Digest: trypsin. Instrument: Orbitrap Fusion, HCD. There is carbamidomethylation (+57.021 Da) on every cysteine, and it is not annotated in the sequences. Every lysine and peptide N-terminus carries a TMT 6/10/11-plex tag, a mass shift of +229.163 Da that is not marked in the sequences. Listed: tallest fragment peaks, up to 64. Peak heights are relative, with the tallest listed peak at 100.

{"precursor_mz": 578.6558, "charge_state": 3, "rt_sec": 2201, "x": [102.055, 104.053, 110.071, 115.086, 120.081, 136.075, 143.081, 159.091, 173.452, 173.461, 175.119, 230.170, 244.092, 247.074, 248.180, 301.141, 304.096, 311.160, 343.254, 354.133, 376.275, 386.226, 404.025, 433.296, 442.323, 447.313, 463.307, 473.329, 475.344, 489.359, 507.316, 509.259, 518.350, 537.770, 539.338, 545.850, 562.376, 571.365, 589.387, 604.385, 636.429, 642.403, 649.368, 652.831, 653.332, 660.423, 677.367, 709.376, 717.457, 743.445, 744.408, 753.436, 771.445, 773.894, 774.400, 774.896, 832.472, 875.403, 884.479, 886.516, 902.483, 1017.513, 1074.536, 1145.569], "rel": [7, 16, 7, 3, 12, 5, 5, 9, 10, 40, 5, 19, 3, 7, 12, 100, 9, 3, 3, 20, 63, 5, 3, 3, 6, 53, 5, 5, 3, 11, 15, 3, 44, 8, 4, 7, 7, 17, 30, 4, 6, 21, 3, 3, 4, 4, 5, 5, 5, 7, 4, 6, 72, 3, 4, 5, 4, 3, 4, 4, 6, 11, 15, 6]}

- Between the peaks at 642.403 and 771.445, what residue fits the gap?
  The interval measures 129.042 and matches glutamate (E), residue mass 129.043.

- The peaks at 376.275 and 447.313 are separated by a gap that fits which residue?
  Subtraction gives 71.038, which matches the residue mass of alanine (A) (71.037).

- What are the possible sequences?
  LVEAEMDGAAAAK (99%)

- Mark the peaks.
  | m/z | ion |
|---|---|
| 376.275 | y1 |
| 447.313 | y2 |
| 518.350 | y3 |
| 589.387 | y4 |
| 660.423 | y5 |
| 832.472 | y7 |
| 343.254 | b1 |
| 442.323 | b2 |
| 571.365 | b3 |
| 642.403 | b4 |
| 771.445 | b5 |
| 902.483 | b6 |
| 1017.513 | b7 |
| 1074.536 | b8 |
| 1145.569 | b9 |
| 753.436 | b5-H2O |
| 884.479 | b6-H2O |
| 743.445 | a5 |
| 115.086 | internal AA-CO |
| 143.081 | internal AA |
| 244.092 | internal DGA |
| 247.074 | internal MD |
| 304.096 | internal MDG |
| 102.055 | immonium E |
| 104.053 | immonium M |
| 230.170 | whole tag |

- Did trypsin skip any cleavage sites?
  No missed cleavages.

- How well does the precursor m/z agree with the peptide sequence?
  The calculated value is m/z 578.6551, and the resulting error is +1.2 ppm.

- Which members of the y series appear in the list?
  y1, y2, y3, y4, y5 and y7.

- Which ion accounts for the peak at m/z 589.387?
  The ion at m/z 589.387 is y4, corresponding to the last 4 residues (AAAK), charge 1+.